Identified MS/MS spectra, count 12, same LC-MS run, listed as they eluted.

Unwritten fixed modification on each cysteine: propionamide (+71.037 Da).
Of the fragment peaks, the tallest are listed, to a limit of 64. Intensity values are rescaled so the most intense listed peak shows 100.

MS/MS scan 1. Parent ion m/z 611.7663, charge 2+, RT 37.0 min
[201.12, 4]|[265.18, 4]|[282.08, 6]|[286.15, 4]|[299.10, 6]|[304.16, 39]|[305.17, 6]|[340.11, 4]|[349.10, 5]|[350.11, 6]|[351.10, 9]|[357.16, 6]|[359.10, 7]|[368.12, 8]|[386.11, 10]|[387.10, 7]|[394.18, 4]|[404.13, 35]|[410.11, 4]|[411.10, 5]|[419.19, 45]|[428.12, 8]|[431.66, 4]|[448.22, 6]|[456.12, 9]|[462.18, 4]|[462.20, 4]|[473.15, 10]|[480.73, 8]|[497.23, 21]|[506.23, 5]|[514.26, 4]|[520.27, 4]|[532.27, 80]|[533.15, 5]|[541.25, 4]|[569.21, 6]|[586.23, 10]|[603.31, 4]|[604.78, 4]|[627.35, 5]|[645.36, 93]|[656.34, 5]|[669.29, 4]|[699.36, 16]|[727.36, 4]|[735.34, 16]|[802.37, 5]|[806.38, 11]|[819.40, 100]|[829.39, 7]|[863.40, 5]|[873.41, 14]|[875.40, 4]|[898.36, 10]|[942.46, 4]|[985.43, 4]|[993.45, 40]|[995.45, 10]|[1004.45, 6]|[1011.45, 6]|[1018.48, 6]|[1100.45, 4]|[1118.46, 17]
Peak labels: {"y2": 304.16, "y3": 419.19, "y4": 532.27, "y5": 645.36, "y6": 819.40, "y7": 993.45, "y7^2+": 497.23, "b3": 404.13, "y2-H2O": 286.15, "y4-H2O": 514.26, "y5-H2O": 627.35, "y6-NH3": 802.37, "b3-H2O": 386.11, "b3-NH3": 387.10, "internal CC": 349.10, "internal CCI": 462.18}
Proposed sequence: DNCCILDER
P(correct): 0.99
Other possibilities: n/a
Monoisotopic mass: 1221.5118 Da

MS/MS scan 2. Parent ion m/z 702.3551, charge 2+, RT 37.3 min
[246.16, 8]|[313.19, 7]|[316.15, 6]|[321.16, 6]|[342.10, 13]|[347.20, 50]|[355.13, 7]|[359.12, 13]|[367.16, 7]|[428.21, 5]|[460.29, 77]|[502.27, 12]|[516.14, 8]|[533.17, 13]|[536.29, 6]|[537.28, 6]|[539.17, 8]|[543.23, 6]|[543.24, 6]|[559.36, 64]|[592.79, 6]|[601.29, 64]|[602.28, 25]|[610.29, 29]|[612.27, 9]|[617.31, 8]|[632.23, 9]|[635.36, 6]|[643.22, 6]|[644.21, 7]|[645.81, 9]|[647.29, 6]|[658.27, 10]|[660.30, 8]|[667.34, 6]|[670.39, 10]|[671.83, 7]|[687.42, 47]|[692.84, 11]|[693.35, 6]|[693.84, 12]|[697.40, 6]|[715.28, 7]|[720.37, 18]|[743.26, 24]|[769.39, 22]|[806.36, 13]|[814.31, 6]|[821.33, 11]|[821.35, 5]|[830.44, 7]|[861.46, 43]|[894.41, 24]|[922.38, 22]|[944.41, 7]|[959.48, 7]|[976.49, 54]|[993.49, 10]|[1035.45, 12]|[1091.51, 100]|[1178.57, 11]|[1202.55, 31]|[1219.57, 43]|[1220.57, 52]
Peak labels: {"y2": 246.16, "y3": 347.20, "y4": 460.29, "y5": 559.36, "y6": 687.42, "y7": 861.46, "y8": 976.49, "y9": 1091.51, "y10": 1219.57, "y10^2+": 610.29, "b3": 313.19, "b4": 428.21, "b5": 543.24, "b8": 944.41, "y6-NH3": 670.39, "y10-NH3": 1202.55, "y10-H2O^2+": 601.29, "precursor-H2O^2+": 693.35, "precursor-NH3^2+": 693.84, "internal QDD": 359.12, "internal QDDC": 533.17, "y10 isotope": 1220.57}
Proposed sequence: AIQDDCQVITAR
P(correct): 0.99
Other possibilities: n/a
Monoisotopic mass: 1402.6875 Da

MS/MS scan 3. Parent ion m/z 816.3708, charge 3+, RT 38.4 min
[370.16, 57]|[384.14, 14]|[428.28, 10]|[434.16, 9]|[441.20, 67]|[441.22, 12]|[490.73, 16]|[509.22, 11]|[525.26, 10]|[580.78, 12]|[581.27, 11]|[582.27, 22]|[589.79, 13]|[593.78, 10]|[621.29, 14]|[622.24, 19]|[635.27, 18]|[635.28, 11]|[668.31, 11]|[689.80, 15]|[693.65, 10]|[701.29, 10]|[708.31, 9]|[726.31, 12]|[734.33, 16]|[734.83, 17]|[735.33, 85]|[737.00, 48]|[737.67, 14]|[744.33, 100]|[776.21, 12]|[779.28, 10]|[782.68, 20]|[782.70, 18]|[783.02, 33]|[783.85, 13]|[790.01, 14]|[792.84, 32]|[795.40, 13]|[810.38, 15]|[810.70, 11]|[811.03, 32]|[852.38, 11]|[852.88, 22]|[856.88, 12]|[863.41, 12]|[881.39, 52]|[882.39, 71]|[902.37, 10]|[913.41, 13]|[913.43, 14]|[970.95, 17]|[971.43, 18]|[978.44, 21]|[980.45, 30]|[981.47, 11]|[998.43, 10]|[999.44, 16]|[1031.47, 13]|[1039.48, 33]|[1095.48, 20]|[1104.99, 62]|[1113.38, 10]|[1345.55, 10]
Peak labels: {"y4": 581.27, "y5": 744.33, "y6": 881.39, "y6^2+": 441.20, "y7": 980.45, "y7^2+": 490.73, "y8": 1095.48, "y9^2+": 635.27, "y12^2+": 792.84, "y13^2+": 856.88, "y14^2+": 913.43, "y15^2+": 970.95, "y16^2+": 1039.48, "y17^2+": 1104.99, "y17^3+": 737.00, "y18^3+": 782.68, "b3": 370.16, "b5": 622.24, "b6": 735.33, "b7": 863.41, "b8": 978.44, "b10^2+": 589.79, "b12^2+": 734.33, "b13^2+": 783.85, "b14^2+": 852.38, "b16^2+": 998.43, "y5-H2O": 726.31, "b10-H2O^2+": 580.78, "b11-NH3^2+": 668.31, "precursor-H2O^3+": 810.38, "precursor-NH3^3+": 810.70, "internal MHD": 384.14, "y18^3+ isotope": 783.02, "precursor-NH3^3+ isotope": 811.03, "b14^2+ isotope": 852.88}
Proposed sequence: THMHDLKDVTCDVHYENYR
P(correct): 0.99
Other possibilities: n/a
Monoisotopic mass: 2446.0794 Da

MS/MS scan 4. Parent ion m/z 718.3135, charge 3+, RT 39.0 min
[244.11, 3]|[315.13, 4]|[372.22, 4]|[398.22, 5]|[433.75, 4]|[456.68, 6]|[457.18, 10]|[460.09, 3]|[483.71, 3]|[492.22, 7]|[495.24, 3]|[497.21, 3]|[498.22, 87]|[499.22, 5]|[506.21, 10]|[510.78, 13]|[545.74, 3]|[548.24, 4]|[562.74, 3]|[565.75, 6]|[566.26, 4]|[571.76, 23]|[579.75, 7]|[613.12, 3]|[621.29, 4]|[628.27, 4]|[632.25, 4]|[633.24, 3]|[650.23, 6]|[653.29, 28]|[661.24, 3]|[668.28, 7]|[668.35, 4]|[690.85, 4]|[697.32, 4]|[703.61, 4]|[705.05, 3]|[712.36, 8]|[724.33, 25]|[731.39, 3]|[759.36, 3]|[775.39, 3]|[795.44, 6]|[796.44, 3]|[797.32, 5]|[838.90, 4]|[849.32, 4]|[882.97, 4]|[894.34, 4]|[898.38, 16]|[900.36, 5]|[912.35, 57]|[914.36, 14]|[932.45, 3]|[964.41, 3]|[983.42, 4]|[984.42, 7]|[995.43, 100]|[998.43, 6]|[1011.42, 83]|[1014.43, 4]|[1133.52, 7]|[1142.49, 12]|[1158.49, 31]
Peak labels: {"y6": 653.29, "y7": 724.33, "y8": 898.38, "y9": 995.43, "y9^2+": 498.22, "y10": 1142.49, "y10^2+": 571.76, "y11^2+": 621.29, "b6": 668.28, "b7": 797.32, "b8": 912.35, "b8^2+": 456.68, "b9": 1011.42, "b9^2+": 506.21, "b10": 1158.49, "b10^2+": 579.75, "b11^2+": 628.27, "y4-NH3": 492.22, "y10-H2O^2+": 562.74, "y16-H2O^2+": 914.36, "b8-H2O": 894.34, "b9-H2O^2+": 497.21, "a9": 983.42, "internal PCAGSC": 661.24}
Proposed sequence: LHGEGCEDVFPCAGSCTSK
P(correct): 0.90
Other possibilities: n/a
Monoisotopic mass: 2151.9024 Da

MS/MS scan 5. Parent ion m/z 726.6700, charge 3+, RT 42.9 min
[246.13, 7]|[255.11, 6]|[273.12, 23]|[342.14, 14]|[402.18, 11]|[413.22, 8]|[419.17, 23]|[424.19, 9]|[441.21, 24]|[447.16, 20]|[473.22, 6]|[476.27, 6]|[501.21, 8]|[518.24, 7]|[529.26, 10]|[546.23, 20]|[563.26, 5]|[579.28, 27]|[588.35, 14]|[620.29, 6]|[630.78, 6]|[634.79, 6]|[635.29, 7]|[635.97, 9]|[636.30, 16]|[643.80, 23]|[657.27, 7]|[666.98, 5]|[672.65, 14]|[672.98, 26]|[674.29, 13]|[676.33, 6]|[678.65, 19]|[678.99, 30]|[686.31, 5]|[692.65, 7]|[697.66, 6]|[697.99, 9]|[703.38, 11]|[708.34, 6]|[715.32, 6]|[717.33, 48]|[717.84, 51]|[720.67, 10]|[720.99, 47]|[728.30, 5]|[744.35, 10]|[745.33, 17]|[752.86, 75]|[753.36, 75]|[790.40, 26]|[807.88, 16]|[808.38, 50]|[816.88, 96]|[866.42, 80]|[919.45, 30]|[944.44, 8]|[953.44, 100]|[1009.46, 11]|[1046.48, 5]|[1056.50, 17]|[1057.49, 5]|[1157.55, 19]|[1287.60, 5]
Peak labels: {"y5": 588.35, "y6": 703.38, "y7": 790.40, "y8": 919.45, "y9": 1056.50, "y10": 1157.55, "y10^2+": 579.28, "y11^2+": 643.80, "y12^2+": 717.33, "y13^2+": 752.86, "y14^2+": 816.88, "y15^2+": 866.42, "y16^2+": 953.44, "y16^3+": 635.97, "y17^3+": 678.65, "y18^3+": 697.66, "b3": 273.12, "b4": 447.16, "b5": 546.23, "b6": 674.29, "b7": 745.33, "y11-H2O^2+": 634.79, "y11-NH3^2+": 635.29, "y13-NH3^2+": 744.35, "y14-H2O^2+": 807.88, "y14-NH3^2+": 808.38, "y16-H2O^2+": 944.44, "b3-H2O": 255.11, "b6-NH3": 657.27, "b7-NH3": 728.30, "a4": 419.17, "a5": 518.24, "precursor-H2O^3+": 720.67, "precursor-NH3^3+": 720.99, "internal QCV": 402.18, "internal CVQA": 473.22, "y16^3+ isotope": 636.30, "y17^3+ isotope": 678.99, "y18^3+ isotope": 697.99, "y12^2+ isotope": 717.84, "y13^2+ isotope": 753.36}
Proposed sequence: SGQCVQAFETHESDINSVR
P(correct): 0.99
Other possibilities: n/a
Monoisotopic mass: 2176.9807 Da

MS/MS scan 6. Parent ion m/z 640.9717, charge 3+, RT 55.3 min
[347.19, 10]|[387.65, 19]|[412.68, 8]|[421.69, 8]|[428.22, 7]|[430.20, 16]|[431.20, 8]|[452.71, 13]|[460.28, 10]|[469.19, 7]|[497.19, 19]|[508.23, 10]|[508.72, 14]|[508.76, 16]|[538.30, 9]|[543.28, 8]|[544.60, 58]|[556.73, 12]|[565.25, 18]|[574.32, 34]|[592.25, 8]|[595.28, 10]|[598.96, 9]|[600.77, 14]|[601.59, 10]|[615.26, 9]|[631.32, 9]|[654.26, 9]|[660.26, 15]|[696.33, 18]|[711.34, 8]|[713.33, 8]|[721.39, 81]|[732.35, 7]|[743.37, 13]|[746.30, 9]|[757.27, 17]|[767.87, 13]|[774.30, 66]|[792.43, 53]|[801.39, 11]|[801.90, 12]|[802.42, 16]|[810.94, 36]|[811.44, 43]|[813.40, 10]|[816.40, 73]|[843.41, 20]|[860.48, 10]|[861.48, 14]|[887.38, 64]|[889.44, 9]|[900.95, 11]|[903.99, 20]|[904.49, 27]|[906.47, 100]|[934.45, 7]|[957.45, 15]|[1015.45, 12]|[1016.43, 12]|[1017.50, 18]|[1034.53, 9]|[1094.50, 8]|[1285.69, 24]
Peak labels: {"y3": 347.19, "y4": 460.28, "y5": 574.32, "y6": 721.39, "y7": 792.43, "y8": 906.47, "y9": 1034.53, "b4": 497.19, "b5": 660.26, "b6": 774.30, "b6^2+": 387.65, "b7": 887.38, "b8": 1015.45, "b8^2+": 508.23, "b9^2+": 565.25, "b10^2+": 600.77, "y8-NH3": 889.44, "y9-NH3": 1017.50, "y9-H2O^2+": 508.76, "b6-NH3": 757.27, "b9-NH3^2+": 556.73, "b10-NH3^2+": 592.25, "a6": 746.30}
Proposed sequence: CNAHYNLQNAFNLAEK
P(correct): 0.99
Other possibilities: n/a
Monoisotopic mass: 1919.8948 Da

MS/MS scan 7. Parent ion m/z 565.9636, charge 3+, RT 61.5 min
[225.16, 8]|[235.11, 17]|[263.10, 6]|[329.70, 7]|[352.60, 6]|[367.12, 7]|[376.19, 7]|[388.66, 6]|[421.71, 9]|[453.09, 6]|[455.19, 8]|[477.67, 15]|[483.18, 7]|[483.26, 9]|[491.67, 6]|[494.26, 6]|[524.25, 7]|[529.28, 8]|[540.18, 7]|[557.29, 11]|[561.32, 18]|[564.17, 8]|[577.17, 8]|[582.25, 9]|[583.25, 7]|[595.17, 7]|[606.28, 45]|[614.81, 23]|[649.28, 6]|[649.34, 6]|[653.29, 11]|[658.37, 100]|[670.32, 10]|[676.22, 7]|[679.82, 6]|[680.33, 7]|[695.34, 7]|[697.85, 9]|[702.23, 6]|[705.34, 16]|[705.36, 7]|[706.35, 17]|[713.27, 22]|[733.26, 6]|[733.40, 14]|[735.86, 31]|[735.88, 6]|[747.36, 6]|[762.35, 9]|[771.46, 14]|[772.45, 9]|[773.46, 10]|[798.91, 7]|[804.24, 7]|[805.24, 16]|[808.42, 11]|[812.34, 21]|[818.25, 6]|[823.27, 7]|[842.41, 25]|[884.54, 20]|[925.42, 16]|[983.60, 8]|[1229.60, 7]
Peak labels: {"y4": 561.32, "y5": 658.37, "y5^2+": 329.70, "y6": 771.46, "y7": 884.54, "y8": 983.60, "y12^2+": 733.40, "b6": 713.27, "b7": 812.34, "b8": 925.42}
Proposed sequence: TEDTEHVIIPVCLR
P(correct): 0.90
Other possibilities: n/a
Monoisotopic mass: 1694.8662 Da

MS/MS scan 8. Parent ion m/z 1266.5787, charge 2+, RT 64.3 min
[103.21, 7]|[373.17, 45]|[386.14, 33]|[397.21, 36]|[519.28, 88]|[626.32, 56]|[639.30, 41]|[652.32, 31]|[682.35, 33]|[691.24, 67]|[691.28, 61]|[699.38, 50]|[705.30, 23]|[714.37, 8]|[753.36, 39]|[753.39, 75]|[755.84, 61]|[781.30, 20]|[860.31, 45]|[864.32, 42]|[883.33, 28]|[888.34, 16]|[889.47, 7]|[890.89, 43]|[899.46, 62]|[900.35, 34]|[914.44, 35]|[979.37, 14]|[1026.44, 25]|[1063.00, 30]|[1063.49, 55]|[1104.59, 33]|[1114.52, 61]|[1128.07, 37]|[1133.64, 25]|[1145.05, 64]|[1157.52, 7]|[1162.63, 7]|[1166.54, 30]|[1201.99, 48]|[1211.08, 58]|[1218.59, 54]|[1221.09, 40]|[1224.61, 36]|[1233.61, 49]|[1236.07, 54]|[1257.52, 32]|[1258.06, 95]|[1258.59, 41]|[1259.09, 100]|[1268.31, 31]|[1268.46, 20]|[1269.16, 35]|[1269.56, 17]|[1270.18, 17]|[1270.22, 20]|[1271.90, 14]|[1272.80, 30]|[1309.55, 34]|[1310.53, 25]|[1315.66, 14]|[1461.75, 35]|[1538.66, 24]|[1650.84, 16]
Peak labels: {"y5": 519.28, "y6": 682.35, "y7": 753.39, "y15": 1650.84, "b11": 1309.55, "b7-H2O": 864.32, "precursor-NH3^2+": 1258.06}
Proposed sequence: DEFTNTCPSDKEVEIAYSDVAK
P(correct): 0.90
Other possibilities: n/a
Monoisotopic mass: 2531.1374 Da

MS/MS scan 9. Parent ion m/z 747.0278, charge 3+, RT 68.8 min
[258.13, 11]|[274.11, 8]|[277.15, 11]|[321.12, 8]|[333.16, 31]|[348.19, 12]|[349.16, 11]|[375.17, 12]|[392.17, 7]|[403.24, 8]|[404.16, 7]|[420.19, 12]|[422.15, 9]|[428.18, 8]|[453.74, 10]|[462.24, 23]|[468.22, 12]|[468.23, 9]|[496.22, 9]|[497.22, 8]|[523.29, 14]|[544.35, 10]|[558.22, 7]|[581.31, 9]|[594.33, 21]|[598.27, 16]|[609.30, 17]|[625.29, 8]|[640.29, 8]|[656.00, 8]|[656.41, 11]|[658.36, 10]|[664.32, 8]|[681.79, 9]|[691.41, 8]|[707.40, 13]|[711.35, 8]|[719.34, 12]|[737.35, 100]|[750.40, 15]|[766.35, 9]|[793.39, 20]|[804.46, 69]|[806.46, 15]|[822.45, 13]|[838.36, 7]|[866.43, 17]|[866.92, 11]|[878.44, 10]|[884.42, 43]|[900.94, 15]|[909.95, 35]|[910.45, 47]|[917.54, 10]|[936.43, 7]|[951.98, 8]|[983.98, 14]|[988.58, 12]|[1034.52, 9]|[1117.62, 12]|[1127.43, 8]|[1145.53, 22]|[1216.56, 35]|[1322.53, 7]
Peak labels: {"y4": 523.29, "y5": 594.33, "y6": 707.40, "y7": 804.46, "y8": 917.54, "y9": 988.58, "y10": 1117.62, "y15^2+": 866.43, "y16^2+": 909.95, "b3": 274.11, "b12": 1322.53, "y16-H2O^2+": 900.94, "internal PLAFTQ": 658.36, "y16^2+ isotope": 910.45}
Proposed sequence: GDTFSCM[Oxidation]VGHEALPLAFTQK
P(correct): 0.99
Other possibilities: n/a
Monoisotopic mass: 2238.0449 Da
Likely interfering peptide: IYANFFPYGDASK, charge 2, m/z 746.86; its peaks: b2 277.15, b3 348.19, b4 462.24, b5 609.30, y6 640.29, y7 737.35, y8 884.42, y10 1145.53, y11 1216.56

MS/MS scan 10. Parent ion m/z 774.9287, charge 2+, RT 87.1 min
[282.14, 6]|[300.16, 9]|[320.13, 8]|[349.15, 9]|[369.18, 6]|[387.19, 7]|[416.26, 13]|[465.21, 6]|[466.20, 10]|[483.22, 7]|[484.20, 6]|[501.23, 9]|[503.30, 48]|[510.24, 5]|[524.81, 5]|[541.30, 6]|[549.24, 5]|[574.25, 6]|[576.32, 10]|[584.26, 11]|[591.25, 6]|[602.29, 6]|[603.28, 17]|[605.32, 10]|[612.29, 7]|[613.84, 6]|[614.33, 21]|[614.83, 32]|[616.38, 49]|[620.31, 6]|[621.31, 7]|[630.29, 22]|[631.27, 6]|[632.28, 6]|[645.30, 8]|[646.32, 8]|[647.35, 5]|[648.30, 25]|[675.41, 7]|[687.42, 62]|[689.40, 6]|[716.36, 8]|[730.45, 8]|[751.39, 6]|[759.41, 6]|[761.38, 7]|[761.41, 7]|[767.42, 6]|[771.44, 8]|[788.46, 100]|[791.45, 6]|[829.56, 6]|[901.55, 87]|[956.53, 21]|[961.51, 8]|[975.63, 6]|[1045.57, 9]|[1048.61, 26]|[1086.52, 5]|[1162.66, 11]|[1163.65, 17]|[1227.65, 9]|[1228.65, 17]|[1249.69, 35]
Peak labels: {"y3": 416.26, "y4": 503.30, "y5": 616.38, "y6": 687.42, "y7": 788.46, "y8": 901.55, "y9": 1048.61, "y9^2+": 524.81, "y10": 1162.66, "y11": 1249.69, "b3": 300.16, "b4": 387.19, "b5": 501.23, "b6": 648.30, "b7": 761.38, "y7-NH3": 771.44, "b3-H2O": 282.14, "b4-H2O": 369.18, "b5-H2O": 483.22, "b5-NH3": 484.20, "b6-H2O": 630.29, "b6-NH3": 631.27, "b12-H2O": 1228.65, "a6": 620.31, "internal SNF": 349.15}
Proposed sequence: EAVSNFLTALSLQR
P(correct): 0.99
Other possibilities: n/a
Monoisotopic mass: 1547.8308 Da

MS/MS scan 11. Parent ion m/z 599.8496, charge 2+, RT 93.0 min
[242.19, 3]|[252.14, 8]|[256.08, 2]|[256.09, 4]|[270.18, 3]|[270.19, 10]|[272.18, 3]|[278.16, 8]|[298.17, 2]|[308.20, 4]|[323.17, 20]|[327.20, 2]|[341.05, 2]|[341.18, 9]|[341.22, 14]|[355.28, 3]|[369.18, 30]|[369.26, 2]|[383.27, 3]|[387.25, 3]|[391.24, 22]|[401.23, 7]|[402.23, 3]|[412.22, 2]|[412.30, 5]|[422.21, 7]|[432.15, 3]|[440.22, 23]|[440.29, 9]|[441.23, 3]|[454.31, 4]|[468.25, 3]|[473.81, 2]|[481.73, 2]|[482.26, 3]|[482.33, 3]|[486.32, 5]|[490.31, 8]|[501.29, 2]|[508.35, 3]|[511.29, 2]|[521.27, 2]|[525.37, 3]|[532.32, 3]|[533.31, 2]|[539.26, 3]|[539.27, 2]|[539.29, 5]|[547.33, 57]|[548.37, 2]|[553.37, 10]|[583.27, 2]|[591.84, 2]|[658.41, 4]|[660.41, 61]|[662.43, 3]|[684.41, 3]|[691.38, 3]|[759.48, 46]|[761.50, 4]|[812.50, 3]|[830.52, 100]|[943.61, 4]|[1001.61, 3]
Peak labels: {"y6": 660.41, "y7": 759.48, "y8": 830.52, "b4": 369.18, "b5": 440.22, "b6": 539.29, "y8-H2O": 812.50, "b5-H2O": 422.21, "b6-H2O": 521.27, "a4": 341.18, "a5": 412.22, "a6": 511.29}
Proposed sequence: GPVDAVTGKAKR
P(correct): 0.90
Other possibilities: n/a
Monoisotopic mass: 1197.6830 Da

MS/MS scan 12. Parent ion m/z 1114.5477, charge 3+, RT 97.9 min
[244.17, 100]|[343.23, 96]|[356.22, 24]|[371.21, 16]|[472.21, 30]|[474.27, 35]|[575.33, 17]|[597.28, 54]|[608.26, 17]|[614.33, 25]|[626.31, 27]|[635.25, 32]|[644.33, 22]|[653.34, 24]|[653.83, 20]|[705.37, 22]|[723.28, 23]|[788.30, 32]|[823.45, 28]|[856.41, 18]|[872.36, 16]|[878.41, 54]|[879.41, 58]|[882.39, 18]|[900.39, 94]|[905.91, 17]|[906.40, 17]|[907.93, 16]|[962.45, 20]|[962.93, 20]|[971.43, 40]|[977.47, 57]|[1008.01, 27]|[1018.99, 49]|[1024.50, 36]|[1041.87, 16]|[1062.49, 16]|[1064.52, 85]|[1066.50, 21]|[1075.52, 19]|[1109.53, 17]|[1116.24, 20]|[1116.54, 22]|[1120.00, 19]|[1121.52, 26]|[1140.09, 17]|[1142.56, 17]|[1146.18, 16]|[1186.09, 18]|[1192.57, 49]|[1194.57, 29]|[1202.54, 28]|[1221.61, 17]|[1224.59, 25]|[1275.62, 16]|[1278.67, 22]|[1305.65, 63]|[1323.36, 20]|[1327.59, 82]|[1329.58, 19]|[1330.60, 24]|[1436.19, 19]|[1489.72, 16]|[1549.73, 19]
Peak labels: {"y2": 244.17, "y3": 343.23, "y4": 474.27, "y5": 575.33, "y7": 878.41, "y8": 977.47, "y9": 1064.52, "y10": 1192.57, "y11": 1305.65, "y11^2+": 653.34, "y17^2+": 1008.01, "y20^2+": 1186.09, "y21^2+": 1221.61, "b5": 472.21, "b9": 900.39, "b10": 971.43, "b13": 1327.59, "y11-H2O^2+": 644.33, "b9-H2O": 882.39, "internal EIL": 356.22, "internal PEQEI": 597.28, "y7 isotope": 879.41}
Proposed sequence: GEAVDEGEIAENLPEQEILIQSVCETMVPK
P(correct): 0.90
Other possibilities: n/a
Monoisotopic mass: 3340.6054 Da

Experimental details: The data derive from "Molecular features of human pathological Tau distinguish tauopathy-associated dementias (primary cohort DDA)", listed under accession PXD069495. In terms of species, the sample is from Homo sapiens. Conditions of this sample: material: cerebral cortex; clinical group: Alzheimer disease; extract: sarkosyl-insoluble fraction. The sample was digested using trypsin. Instrument of acquisition: timsTOF Pro.